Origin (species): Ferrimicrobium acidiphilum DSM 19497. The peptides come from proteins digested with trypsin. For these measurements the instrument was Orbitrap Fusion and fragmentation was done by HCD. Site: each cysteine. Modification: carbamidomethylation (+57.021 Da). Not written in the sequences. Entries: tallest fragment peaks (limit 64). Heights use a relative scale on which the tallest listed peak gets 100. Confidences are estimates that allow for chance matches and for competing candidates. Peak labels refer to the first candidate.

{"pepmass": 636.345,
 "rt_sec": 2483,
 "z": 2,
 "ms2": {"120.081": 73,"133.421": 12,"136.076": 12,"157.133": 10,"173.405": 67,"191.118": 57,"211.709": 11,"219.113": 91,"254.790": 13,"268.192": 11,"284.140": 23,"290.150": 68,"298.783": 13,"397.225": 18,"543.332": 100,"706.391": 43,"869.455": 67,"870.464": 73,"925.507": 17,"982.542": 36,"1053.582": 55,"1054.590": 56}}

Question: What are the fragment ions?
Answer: 543.332: y(4) | 706.391: y(5) | 869.455: y(6) | 982.542: y(7) | 1053.582: y(8) | 219.113: b(2) | 290.150: b(3) | 191.118: a(2) | 284.140: internal PW | 397.225: internal PWI | 120.081: immonium F | 136.076: immonium Y | 870.464: y(6) isotope | 1054.590: y(8) isotope

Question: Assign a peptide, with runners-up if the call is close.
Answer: FAALYYPWIK
Assignment confidence: 99%

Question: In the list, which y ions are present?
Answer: y4, y5, y6, y7 and y8.

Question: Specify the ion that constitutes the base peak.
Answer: m/z 543.332 = y(4); the last 4 residues (PWIK), charge 1+.

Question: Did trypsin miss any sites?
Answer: It has none.

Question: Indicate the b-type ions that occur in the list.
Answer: b2 and b3.